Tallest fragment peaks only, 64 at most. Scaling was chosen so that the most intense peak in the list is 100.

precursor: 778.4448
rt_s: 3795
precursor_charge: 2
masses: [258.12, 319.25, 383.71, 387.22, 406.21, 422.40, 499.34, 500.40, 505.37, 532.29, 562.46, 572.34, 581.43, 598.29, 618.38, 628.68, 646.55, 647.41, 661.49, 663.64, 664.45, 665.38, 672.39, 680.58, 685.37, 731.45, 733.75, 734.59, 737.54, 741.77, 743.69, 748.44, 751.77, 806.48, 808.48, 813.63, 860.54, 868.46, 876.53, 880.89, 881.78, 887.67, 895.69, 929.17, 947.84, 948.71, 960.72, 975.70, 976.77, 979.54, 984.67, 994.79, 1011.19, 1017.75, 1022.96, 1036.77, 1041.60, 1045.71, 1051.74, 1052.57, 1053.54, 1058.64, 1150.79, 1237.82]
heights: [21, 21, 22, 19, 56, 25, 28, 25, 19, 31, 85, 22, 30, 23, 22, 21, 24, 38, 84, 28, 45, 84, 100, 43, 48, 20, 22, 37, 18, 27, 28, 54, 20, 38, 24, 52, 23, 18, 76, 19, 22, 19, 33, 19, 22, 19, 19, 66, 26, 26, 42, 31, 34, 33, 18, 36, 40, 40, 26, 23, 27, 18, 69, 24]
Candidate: VLPSAIVQSVGVSSGR
ID confidence: 99%
Next best: none
Modified residues: none
Monoisotopic mass: 1554.8730 Da
Mass error: +1.3 ppm
Bond coverage: 8 of 15
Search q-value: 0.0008
Stretches of unproven order: V1-I6, S14-R16
Peak assignments: 319.25 y(3), 406.21 y(4), 505.37 y(5), 562.46 y(6), 581.43 b(6), 661.49 y(7), 680.58 b(7), 731.45 y(8)-NH3, 748.44 y(8), 808.48 b(8), 876.53 y(9), 895.69 b(9), 975.70 y(10), 976.77 y(10) iso1, 994.79 b(10), 1051.74 b(11), 1150.79 b(12), 1237.82 b(13)

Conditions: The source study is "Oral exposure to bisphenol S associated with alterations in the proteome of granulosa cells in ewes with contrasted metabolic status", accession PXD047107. This sample is of Ovis aries origin. Conditions of this sample: strain: Ile-de-France; material: granulosa cells from preovulatory follicles; fraction: gel band 2. Peptides were generated by digestion with trypsin. Acquisition instrument: LTQ Orbitrap Velos. Fragment masses are of low resolution, good to about 0.5 m/z.